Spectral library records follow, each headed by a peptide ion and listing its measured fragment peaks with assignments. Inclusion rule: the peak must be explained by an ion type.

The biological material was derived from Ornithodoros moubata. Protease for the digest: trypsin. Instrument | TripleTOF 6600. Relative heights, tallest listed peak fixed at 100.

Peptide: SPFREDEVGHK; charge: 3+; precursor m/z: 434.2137
102.056	5	imm(E)
110.072	16	imm(H)
129.103	100	y1-H2O
147.113	17	y1
157.097	34	a2
185.093	13	b2
284.171	7	y2
341.192	12	y3
428.211	21	p-H2O^3
440.258	9	y4
485.244	5	y8^2
551.296	5	y5-H2O
569.300	6	y5
833.377	10	a7
861.366	14	b7
1017.454	10	b9
1098.537	12	y9-H2O
1116.550	68	y9
1195.588	22	y10-H2O
1213.597	60	y10
Reliability: very strong

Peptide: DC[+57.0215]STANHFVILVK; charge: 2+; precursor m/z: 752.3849
110.071	5	imm(H)
120.079	5	imm(F)
129.102	14	y1-H2O
130.087	7	y1-NH3
147.110	6	y1
246.181	11	y2
276.066	4	b2
359.267	5	y3
446.126	4	b4-H2O
472.356	4	y4
573.267	6	b10^2
786.278	8	b7
933.353	5	b8
969.589	11	y8
1032.421	16	b9
1040.631	4	y9
1141.678	4	y10
1145.504	22	b10
1228.702	7	y11
1258.598	24	b11
1357.661	7	b12
1503.758	100	p
Reliability: very strong

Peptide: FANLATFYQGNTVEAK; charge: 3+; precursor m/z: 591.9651
120.081	53	imm(F)
136.076	71	imm(Y)
147.113	5	y1
186.086	3	AN internal
191.118	9	a2
200.138	7	y2-H2O
218.150	12	y2
219.112	7	b2
228.133	6	NL internal
292.128	7	YQ internal
299.170	6	ANL internal
329.181	9	y3-H2O
333.157	12	b3
347.193	13	y3
370.211	4	ANLA internal
483.221	5	ATFY internal
500.248	4	b5-NH3
517.278	5	b5
547.309	9	y5
600.316	14	b6-H2O
601.301	7	b6-NH3
618.324	11	b6
661.350	17	y6
700.356	4	y7-H2O
701.346	8	y7-NH3
718.371	100	y7
747.385	11	b7-H2O
765.390	8	b7
828.418	5	y8-H2O
829.405	44	y8-NH3
846.430	38	y8
911.440	4	b8-NH3
992.468	4	y9-NH3
1009.495	21	y9
1156.563	5	y10
1257.611	4	y11
Reliability: very strong

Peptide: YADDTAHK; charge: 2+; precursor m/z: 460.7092
129.102	5	y1-H2O
136.075	84	imm(Y)
147.112	5	y1
207.113	52	a2
235.106	20	b2
284.174	5	y2
310.148	3	TAH internal
343.658	4	y6^2
350.137	8	b3
451.697	3	p-H2O^2
456.256	9	y4
465.160	3	b4
571.282	15	y5
668.302	6	y6-H2O
686.310	85	y6
746.315	4	a7
757.344	78	y7
774.306	7	b7
920.411	100	p
Reliability: very strong